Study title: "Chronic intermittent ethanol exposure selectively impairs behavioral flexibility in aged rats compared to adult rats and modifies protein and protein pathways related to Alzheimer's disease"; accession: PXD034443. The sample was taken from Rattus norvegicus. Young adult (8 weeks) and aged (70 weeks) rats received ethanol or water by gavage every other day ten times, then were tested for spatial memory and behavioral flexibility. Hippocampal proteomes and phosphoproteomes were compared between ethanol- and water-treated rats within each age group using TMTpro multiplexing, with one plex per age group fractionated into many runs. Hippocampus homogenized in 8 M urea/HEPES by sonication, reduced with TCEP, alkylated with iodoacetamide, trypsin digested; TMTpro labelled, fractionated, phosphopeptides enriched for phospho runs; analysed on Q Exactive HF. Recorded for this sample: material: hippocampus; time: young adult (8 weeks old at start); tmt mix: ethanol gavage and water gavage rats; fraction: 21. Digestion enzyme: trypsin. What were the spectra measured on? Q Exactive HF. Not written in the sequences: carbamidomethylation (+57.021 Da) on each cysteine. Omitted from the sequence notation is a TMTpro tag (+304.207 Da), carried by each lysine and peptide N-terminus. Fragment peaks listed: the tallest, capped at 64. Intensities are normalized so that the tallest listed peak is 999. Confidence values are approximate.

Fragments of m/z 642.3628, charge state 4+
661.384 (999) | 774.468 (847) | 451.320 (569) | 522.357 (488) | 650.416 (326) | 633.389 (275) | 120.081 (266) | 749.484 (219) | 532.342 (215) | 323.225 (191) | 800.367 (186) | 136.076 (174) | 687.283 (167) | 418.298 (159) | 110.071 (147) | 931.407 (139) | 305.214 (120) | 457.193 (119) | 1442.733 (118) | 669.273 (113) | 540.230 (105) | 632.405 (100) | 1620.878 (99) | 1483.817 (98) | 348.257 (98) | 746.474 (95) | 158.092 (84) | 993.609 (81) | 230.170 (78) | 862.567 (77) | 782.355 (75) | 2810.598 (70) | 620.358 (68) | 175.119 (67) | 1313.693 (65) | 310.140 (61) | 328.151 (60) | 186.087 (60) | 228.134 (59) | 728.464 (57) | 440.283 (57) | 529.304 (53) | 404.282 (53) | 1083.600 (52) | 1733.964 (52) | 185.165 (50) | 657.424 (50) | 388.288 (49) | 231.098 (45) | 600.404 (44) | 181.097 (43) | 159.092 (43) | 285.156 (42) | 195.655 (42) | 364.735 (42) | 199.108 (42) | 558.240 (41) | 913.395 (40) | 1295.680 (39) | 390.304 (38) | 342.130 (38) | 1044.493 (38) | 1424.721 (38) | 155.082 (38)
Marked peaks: internal PT-H2O = 181.097; internal PT = 199.108; internal VQ = 228.134; internal TE = 231.098; intact tag = 305.214; internal PTE-H2O = 310.140; internal PTE = 328.151; a1 = 390.304; b1 = 418.298; y1 = 451.320; internal PTEE = 457.193; y2 = 522.357; b2 = 532.342; internal PTEET = 558.240; y3-H2O = 632.405; a3 = 633.389; y3 = 650.416; b3 = 661.384; internal PTEETE = 687.283; a4 = 746.474; y4 = 749.484; b4 = 774.468; y5 = 862.567; y6 = 993.609; b7-H2O = 1083.600; b9-H2O = 1313.693; b10-H2O = 1442.733
Candidates, best first:
* INELPTEETEIMIVQAK, probability 99%
Chemical formula: C101[13C]14H194N22[15N]4O36S
Theoretical neutral mass: 2565.4221 Da
Precursor mass error: +0.0 ppm
Share of listed intensity explained: 65%
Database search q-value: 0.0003
Source protein: Bromodomain containing 4 (Brd4, D3ZGX8)
Residues: 410-426
Neutral mass: 2565.422 Da
Residues whose order the peaks leave open: P5-I11